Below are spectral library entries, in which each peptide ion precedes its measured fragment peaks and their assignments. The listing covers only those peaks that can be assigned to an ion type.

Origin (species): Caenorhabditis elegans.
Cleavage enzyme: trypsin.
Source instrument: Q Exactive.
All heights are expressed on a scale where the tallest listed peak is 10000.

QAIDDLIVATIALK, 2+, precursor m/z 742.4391
715.4762[10000](y7+) 828.5511[7971](y8+)
526.2166[7900](b5-NH3+) 733.4291[7811](prec-H2O++)
147.1126[7398](y1+) 344.1447[6537](internal IDD)
129.1023[6038](y1-H2O+) 616.4030[5383](y6+)
172.1075[5316](a2+) 1171.6825[4838](y11+)
525.2302[4295](b5-H2O+) 296.1614[4218](b3-NH3+)
331.2332[2850](y3+) 313.1855[2667](b3+)
260.1964[2664](y2+) 229.1172[2537](internal ID)
410.2023[2227](b4-H2O+) 941.6262[2198](y9+)
1284.7729[1681](y12+)
How sure: 0.99